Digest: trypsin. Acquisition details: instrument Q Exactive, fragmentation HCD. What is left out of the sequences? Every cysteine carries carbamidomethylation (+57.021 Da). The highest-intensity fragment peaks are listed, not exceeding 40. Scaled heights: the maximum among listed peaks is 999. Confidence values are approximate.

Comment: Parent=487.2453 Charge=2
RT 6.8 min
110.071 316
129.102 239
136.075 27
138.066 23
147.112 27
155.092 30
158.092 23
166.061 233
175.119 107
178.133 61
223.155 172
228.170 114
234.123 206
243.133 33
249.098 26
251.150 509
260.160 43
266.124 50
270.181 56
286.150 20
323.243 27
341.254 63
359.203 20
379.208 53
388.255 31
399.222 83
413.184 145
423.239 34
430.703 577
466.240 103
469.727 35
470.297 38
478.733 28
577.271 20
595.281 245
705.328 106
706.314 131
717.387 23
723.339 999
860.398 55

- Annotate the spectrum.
  175.119 = y1 | 466.240 = y3 | 595.281 = y4 | 723.339 = y5 | 860.398 = y6 | 430.703 = y6^2+ | 251.150 = b2 | 379.208 = b3 | 158.092 = y1-NH3 | 286.150 = y2-NH3 | 577.271 = y4-H2O | 705.328 = y5-H2O | 706.314 = y5-NH3 | 223.155 = a2 | 478.733 = p-NH3^2+ | 266.124 = internal HQ | 110.071 = Imm-H | 136.075 = Imm-Y

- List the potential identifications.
  1) LHQEYQR	0.99

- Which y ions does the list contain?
  y1, y3, y4, y5 and y6.

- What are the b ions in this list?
  b2 and b3.

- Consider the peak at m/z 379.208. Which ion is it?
  m/z 379.208 is assigned as b3, that is, the first 3 residues (LHQ), charge 1+.

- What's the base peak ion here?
  The m/z 723.339 peak is y5, meaning the last 5 residues (QEYQR), charge 1+.